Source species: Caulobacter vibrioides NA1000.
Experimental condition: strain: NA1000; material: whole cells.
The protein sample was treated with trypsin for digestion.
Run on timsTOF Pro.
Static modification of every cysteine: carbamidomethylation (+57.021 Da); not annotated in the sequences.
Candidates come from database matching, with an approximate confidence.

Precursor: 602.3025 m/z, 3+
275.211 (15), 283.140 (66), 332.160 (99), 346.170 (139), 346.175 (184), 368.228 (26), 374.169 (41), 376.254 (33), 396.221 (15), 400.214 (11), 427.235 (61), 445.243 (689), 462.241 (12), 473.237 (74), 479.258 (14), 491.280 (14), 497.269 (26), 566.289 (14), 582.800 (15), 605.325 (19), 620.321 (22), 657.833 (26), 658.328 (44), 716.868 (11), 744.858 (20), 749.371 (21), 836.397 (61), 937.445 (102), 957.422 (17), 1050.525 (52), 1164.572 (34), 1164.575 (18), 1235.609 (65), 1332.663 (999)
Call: LD[-18.0106]YVPANITSEEDTKK
Estimated probability: 0.85
Other candidates: other, 0.15
Precursor error: -1.9 ppm
Explained intensity: 84%
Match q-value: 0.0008
Protein match: Glucose-6-phosphate 1-dehydrogenase (zwf, A0A0H3C940)
Protein's organism: Caulobacter vibrioides
Measured neutral mass: 1803.886 Da
Order not shown by the fragments: L1-Y3
Interpreted peaks:
y12	1332.663
a4	445.243
a3	346.175
y8	937.445
b4	473.237
int. PAN	283.140
y11	1235.609
y7	836.397
y9	1050.525
y12-NH3 2+	658.328
b3	374.169
y3	376.254
y12-H2O 2+	657.833
int. PANIT	497.269
y5	620.321
y6	749.371
y10	1164.575
int. PANI	396.221
y2	275.211
y4	491.280